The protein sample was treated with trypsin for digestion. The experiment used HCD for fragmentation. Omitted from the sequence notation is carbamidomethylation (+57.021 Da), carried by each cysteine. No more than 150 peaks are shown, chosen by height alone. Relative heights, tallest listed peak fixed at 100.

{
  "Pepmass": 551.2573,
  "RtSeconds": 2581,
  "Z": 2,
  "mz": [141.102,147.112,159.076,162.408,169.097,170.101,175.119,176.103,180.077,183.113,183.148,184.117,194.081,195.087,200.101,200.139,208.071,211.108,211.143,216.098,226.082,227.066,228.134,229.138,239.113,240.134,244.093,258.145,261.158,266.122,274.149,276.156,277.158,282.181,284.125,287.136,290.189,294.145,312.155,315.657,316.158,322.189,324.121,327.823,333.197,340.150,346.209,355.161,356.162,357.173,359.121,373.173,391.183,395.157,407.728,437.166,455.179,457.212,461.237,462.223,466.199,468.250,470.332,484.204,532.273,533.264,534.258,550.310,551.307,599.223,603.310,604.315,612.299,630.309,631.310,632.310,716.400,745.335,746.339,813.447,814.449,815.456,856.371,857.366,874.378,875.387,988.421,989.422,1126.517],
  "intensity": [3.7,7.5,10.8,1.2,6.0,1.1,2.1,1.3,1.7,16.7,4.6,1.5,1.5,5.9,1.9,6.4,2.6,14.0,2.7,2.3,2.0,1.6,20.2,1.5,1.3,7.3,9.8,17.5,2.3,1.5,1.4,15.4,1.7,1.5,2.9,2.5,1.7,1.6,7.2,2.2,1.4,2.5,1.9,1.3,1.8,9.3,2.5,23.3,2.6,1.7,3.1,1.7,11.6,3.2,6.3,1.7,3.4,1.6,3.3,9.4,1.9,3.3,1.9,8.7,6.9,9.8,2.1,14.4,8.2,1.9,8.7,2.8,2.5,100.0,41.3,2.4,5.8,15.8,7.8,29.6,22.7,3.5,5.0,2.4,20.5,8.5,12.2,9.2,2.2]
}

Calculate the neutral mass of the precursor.
By the relation M = (m/z − 1.00728) × 2, M is 1100.500 Da.

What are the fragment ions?
y1+ +K: 147.112
y2+ +E: 276.156
y3+ +D: 391.183
y4+ +A: 462.223
y6+ +PA: 630.309
y6++: 315.657
y7+ +D: 745.335
y7++: 373.173
y8+ +E: 874.378
y9+ +N: 988.421
b2+ +LN: 228.134
b3+ +E: 357.173
y2-H2O+: 258.145
y6-H2O+: 612.299
y8-H2O+: 856.371
b2-NH3+: 211.108
b3-NH3+: 340.150
b4-NH3+: 455.179
a2+: 200.139
int(PA-CO): 141.102
int(PA): 169.097
int(NE-CO): 216.098
int(NE-H2O): 226.082
int(PAA): 240.134
int(NE): 244.093
int(DPA): 284.125
int(DPAA): 355.161
int(NED): 359.121
int(PAADE): 484.204
int(PA) isotope: 170.101
b2+ isotope: 229.138
y2+ isotope: 277.158
y6++ isotope: 316.158
int(DPAA) isotope: 356.162
y6+ isotope: 631.310
y6+ 2nd isotope: 632.310
y7+ isotope: 746.339
y8+ isotope: 875.387
y9+ isotope: 989.422

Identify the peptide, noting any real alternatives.
LNEDPAADEK
ID confidence: high

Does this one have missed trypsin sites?
It has none.

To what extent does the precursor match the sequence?
The error is +1.3 ppm relative to the theoretical m/z of 551.2566.